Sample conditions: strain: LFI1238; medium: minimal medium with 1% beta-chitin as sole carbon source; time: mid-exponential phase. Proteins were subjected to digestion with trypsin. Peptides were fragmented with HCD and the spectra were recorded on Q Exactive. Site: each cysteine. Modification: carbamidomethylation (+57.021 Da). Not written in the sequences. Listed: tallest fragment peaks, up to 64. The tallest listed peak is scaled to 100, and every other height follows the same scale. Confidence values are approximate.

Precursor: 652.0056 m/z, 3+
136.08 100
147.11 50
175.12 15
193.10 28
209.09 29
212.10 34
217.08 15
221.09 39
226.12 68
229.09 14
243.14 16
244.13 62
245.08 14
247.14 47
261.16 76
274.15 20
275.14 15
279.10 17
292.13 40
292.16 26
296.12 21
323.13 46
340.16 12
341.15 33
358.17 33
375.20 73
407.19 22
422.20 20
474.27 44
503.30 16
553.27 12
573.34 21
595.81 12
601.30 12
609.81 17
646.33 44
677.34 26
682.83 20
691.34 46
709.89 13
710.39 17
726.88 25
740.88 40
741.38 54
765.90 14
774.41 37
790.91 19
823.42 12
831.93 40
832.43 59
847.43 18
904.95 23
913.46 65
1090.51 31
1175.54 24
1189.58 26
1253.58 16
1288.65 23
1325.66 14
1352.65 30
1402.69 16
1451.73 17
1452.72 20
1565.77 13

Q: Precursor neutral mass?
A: 1952.995 Da, obtained as 3 × (m/z − 1.00728).

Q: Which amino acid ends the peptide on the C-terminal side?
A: K, that is, lysine.

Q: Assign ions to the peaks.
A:
y1 +K: 147.11
y2 +N: 261.16
y3 +N: 375.20
y4 +V: 474.27
y5 +V: 573.34
y8 2+ +RLY: 503.30
y12 2+: 709.89
y13 2+ +E: 774.41
y14 2+ +D: 831.93
y15 2+ +Y: 913.46
b2 +KY: 292.16
b3 +D: 407.19
b9 2+: 553.27
b10 2+ +L: 609.81
b11 2+ +Y: 691.34
b12 2+ +V: 740.88
b14 2+ +VN: 847.43
y2-H2O: 243.14
y2-NH3: 244.13
y3-NH3: 358.17
y13-NH3 2+: 765.90
y14-NH3 2+: 823.42
y15-NH3 2+: 904.95
b2-H2O: 274.15
b2-NH3: 275.14
b10-NH3 2+: 601.30
b11-NH3 2+: 682.83
prec-NH3 3+: 646.33
int DE-CO: 217.08
int NN: 229.09
int DE: 245.08
int YD: 279.10
immonium Y: 136.08
y12 2+ isotope: 710.39
b12 2+ isotope: 741.38
y14 2+ isotope: 832.43

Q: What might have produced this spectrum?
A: KYDEGQLDRLYVVNNK (confidence 99%)

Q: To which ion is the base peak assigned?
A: You are looking at immonium Y at m/z 136.08, which corresponds to the immonium ion of tyrosine.

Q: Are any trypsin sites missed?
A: 2, located after K1 and R9.

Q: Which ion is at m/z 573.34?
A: m/z 573.34 is due to y5, that is, the last 5 residues (VVNNK), charge 1+.

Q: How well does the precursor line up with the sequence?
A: The computed m/z is 652.0058; the error is therefore -0.3 ppm.